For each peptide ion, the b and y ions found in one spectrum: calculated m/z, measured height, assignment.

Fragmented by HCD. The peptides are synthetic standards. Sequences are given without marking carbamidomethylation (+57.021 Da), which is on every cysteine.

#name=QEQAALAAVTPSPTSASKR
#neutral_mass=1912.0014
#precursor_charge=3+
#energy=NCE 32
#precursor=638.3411
mz	Rel. Int.	ion
930.500	100	y9
465.754	45	y9++
746.416	37	y7
373.711	34	y7++
516.278	28	y10++
1031.548	22	y10
783.400	17	b8
833.448	14	y8
712.362	11	b7
258.108	10	b2
417.227	9	y8++
641.325	8	b6
636.849	7	y13++
175.119	6	y1
601.330	5	y12++
649.363	5	y6
693.391	5	y14++
528.241	5	b5
548.315	5	y5
386.167	4	b3
1130.616	4	y11
882.468	3	b9
728.910	3	y15++
764.428	3	y16++
1201.654	2	y12
1272.691	2	y13
565.812	2	y11++
325.185	2	y6++
828.457	2	y17++
461.283	2	y4
457.204	2	b4
390.246	1	y3

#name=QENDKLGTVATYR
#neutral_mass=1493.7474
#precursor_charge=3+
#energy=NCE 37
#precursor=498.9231
mz	Rel. Int.	ion
510.267	100	y4
767.405	53	y7
439.230	37	y3
609.336	31	y5
175.119	22	y1
880.489	17	y8
338.182	13	y2
710.383	11	y6
493.251	8	b9++
504.795	3	y9++
258.108	2	b2
487.178	2	b4
619.330	1	y11++
1008.584	1	y9
562.309	1	y10++
372.151	1	b3
886.427	1	b8
305.171	1	y5++

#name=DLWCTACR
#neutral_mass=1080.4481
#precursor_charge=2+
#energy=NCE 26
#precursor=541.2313
mz	Rel. Int.	ion
667.265	100	y5
427.176	84	y6++
853.344	58	y6
507.234	43	y4
229.118	16	b2
406.187	14	y3
415.198	13	b3
335.150	6	y2
175.119	4	y1
575.228	3	b4
483.718	2	y7++
334.136	2	y5++
747.313	1	b6
676.276	1	b5

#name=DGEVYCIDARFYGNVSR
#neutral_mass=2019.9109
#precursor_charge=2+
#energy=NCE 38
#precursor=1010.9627
mz	Rel. Int.	ion
535.281	100	y9++
302.098	56	b3
953.449	39	y16++
175.119	21	y1
842.416	17	y7
401.167	16	b4
860.417	12	y14++
173.056	11	b2
532.284	9	y5
695.347	8	y6
262.151	4	y2
1069.554	4	y9
592.794	4	y10++
810.883	4	y13++
729.351	3	y12++
649.336	3	y11++
361.219	2	y3
564.230	2	b5
924.939	1	y15++

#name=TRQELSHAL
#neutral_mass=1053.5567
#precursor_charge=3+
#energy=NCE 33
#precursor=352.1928
mz	Rel. Int.	ion
258.156	100	b2
515.257	79	b4
386.215	77	b3
427.230	73	y4
340.198	44	y3
132.102	25	y1
203.139	13	y2
540.314	10	y5
715.373	5	b6

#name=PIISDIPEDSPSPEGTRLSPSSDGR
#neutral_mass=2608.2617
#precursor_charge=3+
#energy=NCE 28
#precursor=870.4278
mz	Rel. Int.	ion
985.956	100	y19++
815.395	30	y16++
526.287	28	b5
211.144	24	b2
1143.528	16	y22++
1200.070	16	y23++
1042.498	13	y20++
232.140	11	y2
639.371	10	b6
324.228	8	b3
1100.012	7	y21++
771.879	5	y15++
872.908	5	y17++
937.430	4	y18++
1256.612	4	y24++
175.119	4	y1
411.260	3	b4

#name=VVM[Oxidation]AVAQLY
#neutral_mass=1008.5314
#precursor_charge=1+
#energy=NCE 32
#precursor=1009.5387
mz	Rel. Int.	ion
417.217	100	b4
346.180	64	b3
516.285	25	b5
587.322	16	b6
199.144	8	b2
182.081	7	y1
715.381	5	b7
295.165	5	y2
828.465	2	b8

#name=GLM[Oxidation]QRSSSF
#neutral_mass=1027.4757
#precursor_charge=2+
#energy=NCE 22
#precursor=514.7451
mz	Rel. Int.	ion
429.692	100	y7++
858.377	65	y7
863.404	48	b8
166.086	45	y1
776.372	45	b7
253.118	43	y2
711.342	42	y6
432.206	30	b8++
171.113	18	b2
583.283	18	y5
602.308	16	b5
689.340	15	b6
318.148	12	b3
486.234	9	y8++
427.182	7	y4
388.690	6	b7++
340.150	6	y3
446.207	4	b4
345.174	2	b6++

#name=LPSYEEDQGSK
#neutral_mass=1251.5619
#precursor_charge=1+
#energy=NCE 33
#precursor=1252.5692
mz	Rel. Int.	ion
1139.485	100	y10
534.252	98	y5
834.352	94	b7
663.294	91	y6
419.225	87	y4
1042.432	66	y9
792.337	55	y7
955.400	55	y8
590.282	37	b5
962.410	34	b8
719.325	33	b6
291.166	30	y3
298.176	19	b3
211.144	17	b2
461.239	16	b4
1019.432	13	b9
1106.464	10	b10
147.113	6	y1
234.145	5	y2

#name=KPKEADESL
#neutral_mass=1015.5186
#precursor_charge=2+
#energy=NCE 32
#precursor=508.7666
mz	Rel. Int.	ion
219.134	100	y2
798.399	86	b7
132.102	85	y1
885.431	77	b8
888.431	49	y8
669.357	39	b6
226.155	31	b2
443.219	30	b8++
335.182	17	b6++
554.330	16	b5
399.703	12	b7++
791.378	10	y7
354.250	7	b3
483.293	5	b4
348.177	2	y3
444.719	2	y8++
463.203	2	y4

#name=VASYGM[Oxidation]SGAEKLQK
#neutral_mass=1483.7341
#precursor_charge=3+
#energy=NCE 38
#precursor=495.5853
mz	Rel. Int.	ion
171.113	100	b2
147.113	94	y1
860.484	90	y8
258.145	59	b3
773.452	51	y7
532.774	46	y10++
516.350	37	y4
275.171	23	y2
645.393	22	y5
1064.541	22	y10
504.263	21	y9++
388.255	20	y3
614.306	18	y11++
430.745	16	y8++